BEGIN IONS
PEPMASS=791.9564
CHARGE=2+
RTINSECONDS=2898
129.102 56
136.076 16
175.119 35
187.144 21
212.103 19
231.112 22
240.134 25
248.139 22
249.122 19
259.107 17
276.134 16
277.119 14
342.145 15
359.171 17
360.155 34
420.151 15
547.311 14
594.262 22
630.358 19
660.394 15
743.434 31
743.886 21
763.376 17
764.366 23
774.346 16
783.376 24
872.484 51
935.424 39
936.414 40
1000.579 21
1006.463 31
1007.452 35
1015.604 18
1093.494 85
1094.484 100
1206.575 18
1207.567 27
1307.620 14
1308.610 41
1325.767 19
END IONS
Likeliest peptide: EKPNVELILN(+0.98)SVVK [medium, 75%]; other [very low, 25%]
Neutral mass: 1581.898 Da
Assignments: 129.102 -> y1-H2O, 240.134 -> b2-H2O, 547.311 -> y5, 660.394 -> y6, 1015.604 -> y9, 1325.767 -> y12

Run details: Sample details: organism: Metallosphaera javensis; material: whole cells; treatment: none (host monoculture). The protease used was trypsin. Spectra were acquired by HCD fragmentation; the instrument was Orbitrap Exploris 480.